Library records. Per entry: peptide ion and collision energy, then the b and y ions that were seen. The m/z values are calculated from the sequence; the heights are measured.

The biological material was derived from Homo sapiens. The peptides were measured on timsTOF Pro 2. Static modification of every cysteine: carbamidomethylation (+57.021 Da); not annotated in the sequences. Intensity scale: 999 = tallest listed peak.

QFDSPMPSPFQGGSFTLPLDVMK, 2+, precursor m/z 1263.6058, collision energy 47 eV
478.193  382 b4
702.385  203 y6
706.286  999 b6
815.470  297 y7
890.371  663 b8
1262.551  164 b11
1264.661  226 y12
1636.840  195 y15

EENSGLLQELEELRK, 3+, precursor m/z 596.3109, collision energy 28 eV
394.237  435 y6(2+)
579.330  890 y9(2+)
630.273  99 b6
635.872  712 y10(2+)
664.383  999 y11(2+)
674.383  514 y5
707.899  574 y12(2+)
764.920  267 y13(2+)
787.467  633 y6
1113.542  336 b10

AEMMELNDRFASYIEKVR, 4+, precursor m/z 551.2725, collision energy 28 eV
332.127  259 b3
402.282  714 y3
404.240  259 y6(2+)
483.274  370 y8(2+)
531.325  419 y4
634.859  317 y10(2+)
644.409  370 y5
692.373  299 y11(2+)
749.394  638 y12(2+)
805.936  999 y13(2+)
807.472  334 y6
870.457  620 y14(2+)
894.504  174 y7
935.978  424 y15(2+)
965.541  107 y8
1001.498  250 y16(2+)
1112.610  161 y9

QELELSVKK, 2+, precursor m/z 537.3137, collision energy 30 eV
258.108  397 b2
275.208  373 y2
371.193  430 b3
374.276  425 y3
461.308  579 y4
500.235  327 b4
574.392  471 y5
613.319  61 b5
700.351  103 b6
703.435  728 y6
799.420  131 b7
816.519  999 y7
927.515  154 b8
945.562  388 y8

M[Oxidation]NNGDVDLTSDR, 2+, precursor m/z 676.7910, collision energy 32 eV
262.086  473 b2
290.146  535 y2
376.129  806 b3
377.178  447 y3
433.150  745 b4
478.226  430 y4
548.177  508 b5
591.310  789 y5
647.245  403 b6
706.337  999 y6
762.272  254 b7
805.405  368 y7
875.356  552 b8
920.432  394 y8
976.404  517 b9
977.453  570 y9
1091.496  280 y10
1205.539  105 y11

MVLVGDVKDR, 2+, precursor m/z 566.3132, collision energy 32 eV
231.116  123 b2
290.146  50 y2
344.200  185 b3
418.241  80 y3
443.269  46 b4
500.290  26 b5
517.309  112 y4
615.317  79 b6
632.336  80 y5
689.358  999 y6
714.385  26 b7
788.426  553 y7
842.480  15 b8
901.510  737 y8
957.507  23 b9
1000.579  63 y9

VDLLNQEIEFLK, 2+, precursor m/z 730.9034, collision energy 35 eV
215.103  62 b2
260.197  91 y2
328.187  526 b3
407.265  98 y3
441.271  153 b4
536.308  226 y4
555.314  211 b5
649.392  196 y5
683.372  159 b6
778.435  475 y6
812.415  55 b7
906.493  385 y7
925.499  129 b8
1020.536  999 y8
1054.542  33 b9
1133.620  287 y9
1201.610  60 b10
1246.704  57 y10
1314.694  30 b11
1361.731  46 y11

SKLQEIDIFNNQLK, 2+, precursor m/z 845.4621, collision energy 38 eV
329.218  130 b3
457.277  779 b4
502.298  791 y4
586.320  298 b5
616.341  260 y5
699.404  428 b6
763.410  779 y6
814.430  493 b7
876.494  779 y7
927.515  999 b8
991.521  700 y8
1074.583  636 b9
1104.605  285 y9
1188.626  571 b10
1233.647  571 y10
1361.706  143 y11
1474.790  350 y12